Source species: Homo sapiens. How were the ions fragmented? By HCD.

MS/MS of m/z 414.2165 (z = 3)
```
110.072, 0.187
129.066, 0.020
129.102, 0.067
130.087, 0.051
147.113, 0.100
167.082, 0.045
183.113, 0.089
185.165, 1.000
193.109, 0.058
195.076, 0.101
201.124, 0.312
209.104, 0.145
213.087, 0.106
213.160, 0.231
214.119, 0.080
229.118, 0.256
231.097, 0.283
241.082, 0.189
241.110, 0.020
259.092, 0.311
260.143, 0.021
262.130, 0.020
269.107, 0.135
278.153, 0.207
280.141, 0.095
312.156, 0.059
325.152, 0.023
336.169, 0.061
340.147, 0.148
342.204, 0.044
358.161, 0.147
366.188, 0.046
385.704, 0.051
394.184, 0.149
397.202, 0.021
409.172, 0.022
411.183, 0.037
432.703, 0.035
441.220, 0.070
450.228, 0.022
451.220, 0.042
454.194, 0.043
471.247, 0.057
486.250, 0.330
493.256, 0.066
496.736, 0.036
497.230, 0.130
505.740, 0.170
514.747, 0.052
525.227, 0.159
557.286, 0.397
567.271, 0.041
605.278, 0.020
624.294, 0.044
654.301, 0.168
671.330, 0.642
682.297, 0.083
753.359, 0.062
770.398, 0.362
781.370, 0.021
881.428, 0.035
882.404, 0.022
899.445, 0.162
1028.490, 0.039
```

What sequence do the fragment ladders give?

The precursor at m/z 414.2165 with charge 3+ has a neutral mass of 1239.628 Da.

y series, C-terminal residue first, counted from water plus a proton (19.018):
y1 147.113: +128.095 = K
y2 278.153: +131.040 = M
y4 486.250: +208.097 = a gap (could be A + H, in either order)
y5 557.286: +71.036 = A
y6 671.330: +114.044 = N
y7 770.398: +99.068 = V
y8 899.445: +129.047 = E
y9 1028.490: +129.045 = E
Going from the last y ion to the whole peptide (MH+): 212.14 = a gap (could be L/I + V, in either order)

The b ions, taken from the N-terminus, build up from a proton (1.007):
b2 213.160: +212.153 = a gap (could be L/I + V, in either order)
b3 342.204: +129.044 = E
b4 471.247: +129.043 = E

The steps fix <gap 212.153>EEVNA<gap 208.097>MK, where a mass stands for residues that they leave open.

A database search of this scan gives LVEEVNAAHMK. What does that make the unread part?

212.153 Da is LV, whose residues add up to 212.152.
208.097 Da is AH, whose residues add up to 208.096.
The peptide's calculated mass is 1239.628 Da.

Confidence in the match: secure
Ions assigned: 110.07 -> immonium H; 129.10 -> y1-H2O; 130.09 -> y1-NH3; 147.11 -> y1; 185.17 -> a2; 201.12 -> internal-VE-CO; 209.10 -> internal-AH; 213.16 -> b2; 214.12 -> internal-VN; 229.12 -> internal-VE; 231.10 -> internal-EE-CO; 241.08 -> internal-EE-H2O; 259.09 -> internal-EE; 260.14 -> y2-H2O; 269.11 -> internal-HM; 278.15 -> y2; 280.14 -> internal-AAH; 336.17 -> y6++; 340.15 -> internal-AHM; 342.20 -> b3; 358.16 -> internal-VEE; 385.70 -> y7++; 394.18 -> internal-NAAH; 397.20 -> y3-H2O; 411.18 -> internal-AAHM; 441.22 -> y8-H2O++; 450.23 -> y8++; 471.25 -> b4; 486.25 -> y4; 505.74 -> y9-H2O++; 514.75 -> y9++; 557.29 -> y5; 654.30 -> y6-NH3; 671.33 -> y6; 770.40 -> y7; 881.43 -> y8-H2O; 882.40 -> y8-NH3; 899.45 -> y8; 1028.49 -> y9